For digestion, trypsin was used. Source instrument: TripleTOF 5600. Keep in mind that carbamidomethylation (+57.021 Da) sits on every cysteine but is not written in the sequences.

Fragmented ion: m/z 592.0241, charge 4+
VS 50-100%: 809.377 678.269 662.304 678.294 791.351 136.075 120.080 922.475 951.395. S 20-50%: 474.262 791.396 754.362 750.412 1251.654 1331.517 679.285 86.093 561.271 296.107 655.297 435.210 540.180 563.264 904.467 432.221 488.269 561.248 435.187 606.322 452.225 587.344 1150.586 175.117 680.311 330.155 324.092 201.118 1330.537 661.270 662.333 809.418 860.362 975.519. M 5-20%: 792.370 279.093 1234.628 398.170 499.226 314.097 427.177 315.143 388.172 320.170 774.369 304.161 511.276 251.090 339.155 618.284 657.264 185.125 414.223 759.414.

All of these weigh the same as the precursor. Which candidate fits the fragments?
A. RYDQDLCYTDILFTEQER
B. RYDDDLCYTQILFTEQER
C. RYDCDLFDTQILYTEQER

Candidate A.

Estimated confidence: high
Ion assignments:
- y6, 809.377
- y5, 662.304
- b5, 678.294
- imm. Y, 136.075
- imm. F, 120.080
- y7, 922.475
- b7, 951.395
- imm. L/I, 86.093
- y4, 561.271
- int(CYTD), 540.180
- b4, 563.264
- y7-H2O, 904.467
- y3, 432.221
- y9, 1150.586
- y1, 175.117
- b10, 1330.537
- b5-NH3, 661.270
- b2, 320.170
- y2, 304.161
- b10-NH3^2, 657.264